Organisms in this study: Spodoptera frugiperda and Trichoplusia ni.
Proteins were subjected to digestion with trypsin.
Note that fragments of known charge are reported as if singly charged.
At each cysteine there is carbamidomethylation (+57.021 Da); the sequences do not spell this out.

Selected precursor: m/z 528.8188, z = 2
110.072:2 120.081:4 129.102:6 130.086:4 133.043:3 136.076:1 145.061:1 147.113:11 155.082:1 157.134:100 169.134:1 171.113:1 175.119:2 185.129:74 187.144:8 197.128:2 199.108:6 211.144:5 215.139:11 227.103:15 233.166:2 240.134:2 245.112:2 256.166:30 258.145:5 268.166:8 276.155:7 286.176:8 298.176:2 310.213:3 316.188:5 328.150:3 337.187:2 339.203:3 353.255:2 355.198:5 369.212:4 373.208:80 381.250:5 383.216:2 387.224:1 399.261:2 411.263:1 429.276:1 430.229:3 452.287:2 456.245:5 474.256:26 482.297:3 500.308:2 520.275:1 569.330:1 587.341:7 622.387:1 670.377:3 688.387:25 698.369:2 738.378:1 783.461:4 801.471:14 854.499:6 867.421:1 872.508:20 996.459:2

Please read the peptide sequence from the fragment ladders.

The precursor, m/z 528.8188 with charge state 2+, has neutral mass 1055.623 Da.

For the y series, read from the C-terminus and start from water plus a proton (19.018):
y1 147.113: +128.095 = K
y2 276.155: +129.042 = E
y3 373.208: +97.053 = P
y4 474.256: +101.048 = T
y5 587.341: +113.085 = L/I
y6 688.387: +101.046 = T
y7 801.471: +113.084 = L/I
y8 872.508: +71.037 = A
Delta mass, final y ion to intact peptide (MH+): 184.12 = a gap that could be A + L/I

b series, read from the N-terminus, beginning at a proton (1.007):
b2 185.129: +184.122 = a gap that could be A + L/I
b3 256.166: +71.037 = A

The steps fix [184.122]ALTLTPEK, where a mass stands for residues that they leave open. L = Leu or Ile.

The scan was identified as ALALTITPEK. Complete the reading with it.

AL weighs 184.121, for the gap of 184.122.
Total: 1055.623 Da calculated, 1055.623 Da from the precursor.

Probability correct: 99%
What each peak is:
* 129.102 = y1-H2O
* 130.086 = y1-NH3
* 147.113 = y1
* 157.134 = a2
* 171.113 = int TP-CO
* 185.129 = b2
* 187.144 = int LT-CO
* 197.128 = int LT-H2O
* 199.108 = int TP
* 215.139 = int LT
* 227.103 = int PE
* 256.166 = b3
* 258.145 = y2-H2O
* 268.166 = int ALT-H2O
* 276.155 = y2
* 286.176 = int ALT
* 298.176 = int TIT-H2O
* 316.188 = int TIT
* 328.150 = int TPE
* 355.198 = y3-H2O
* 373.208 = y3
* 399.261 = int LALT
* 452.287 = b5-H2O
* 456.245 = y4-H2O
* 474.256 = y4
* 569.330 = y5-H2O
* 587.341 = y5
* 670.377 = y6-H2O
* 688.387 = y6
* 783.461 = y7-H2O
* 801.471 = y7
* 854.499 = y8-H2O
* 872.508 = y8